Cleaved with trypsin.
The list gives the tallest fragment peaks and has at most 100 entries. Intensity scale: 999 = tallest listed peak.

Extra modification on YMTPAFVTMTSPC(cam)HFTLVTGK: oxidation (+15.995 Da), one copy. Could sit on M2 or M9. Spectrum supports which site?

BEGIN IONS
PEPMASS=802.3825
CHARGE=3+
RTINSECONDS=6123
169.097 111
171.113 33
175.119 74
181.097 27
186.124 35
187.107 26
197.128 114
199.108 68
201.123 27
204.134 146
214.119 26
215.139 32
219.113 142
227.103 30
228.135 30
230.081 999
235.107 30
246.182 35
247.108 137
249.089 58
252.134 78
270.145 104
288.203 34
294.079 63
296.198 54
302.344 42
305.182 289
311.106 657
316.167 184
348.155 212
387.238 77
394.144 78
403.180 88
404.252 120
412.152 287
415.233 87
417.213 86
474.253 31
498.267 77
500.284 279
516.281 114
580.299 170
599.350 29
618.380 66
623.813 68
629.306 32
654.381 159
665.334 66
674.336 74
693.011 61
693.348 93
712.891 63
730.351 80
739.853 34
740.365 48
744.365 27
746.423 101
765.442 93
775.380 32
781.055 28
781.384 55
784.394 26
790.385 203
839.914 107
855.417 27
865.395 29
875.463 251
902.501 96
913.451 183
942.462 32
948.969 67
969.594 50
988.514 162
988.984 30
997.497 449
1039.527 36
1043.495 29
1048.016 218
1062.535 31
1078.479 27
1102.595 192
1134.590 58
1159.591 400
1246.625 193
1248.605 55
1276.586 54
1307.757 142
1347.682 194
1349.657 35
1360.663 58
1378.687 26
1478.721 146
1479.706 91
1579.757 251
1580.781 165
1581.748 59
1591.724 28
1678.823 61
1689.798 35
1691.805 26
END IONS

Checked against b2 at 311.106, b3 at 412.152 and y18²⁺ at 997.497: M2 fits, no fit for M9. The position is M2, as in YM(ox)TPAFVTMTSPC(cam)HFTLVTGK.

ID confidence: 99%
Ion assignments:
m/z 169.097: internal PA
m/z 171.113: internal TP-CO
m/z 181.097: internal TP-H2O
m/z 186.124: y2-H2O
m/z 187.107: y2-NH3
m/z 197.128: internal TL-H2O
m/z 199.108: internal TP
m/z 201.123: internal VT
m/z 204.134: y2
m/z 215.139: internal TL
m/z 219.113: internal AF
m/z 247.108: b2-CH4SO
m/z 249.089: internal M(ox)T
m/z 252.134: internal TPA-H2O
m/z 270.145: internal TPA
m/z 305.182: y3
m/z 311.106: b2
m/z 316.167: internal PAF
m/z 348.155: b3-CH4SO
m/z 394.144: b3-H2O
m/z 404.252: y4
m/z 412.152: b3
m/z 415.233: internal PAFV
m/z 417.213: internal TPAF
m/z 516.281: internal PAFVT
m/z 580.299: y10²⁺
m/z 618.380: y6
m/z 623.813: y11²⁺
m/z 665.334: y12-H2O²⁺
m/z 674.336: y12²⁺
m/z 739.853: y13²⁺
m/z 765.442: y7
m/z 781.384: y14-H2O²⁺
m/z 790.385: y14²⁺
m/z 839.914: y15²⁺
m/z 902.501: y8
m/z 913.451: y16²⁺
m/z 948.969: y17²⁺
m/z 988.984: y18-NH3²⁺
m/z 997.497: y18²⁺
m/z 1048.016: y19²⁺
m/z 1062.535: y9
m/z 1159.591: y10
m/z 1246.625: y11
m/z 1347.682: y12
m/z 1478.721: y13
m/z 1579.757: y14
m/z 1678.823: y15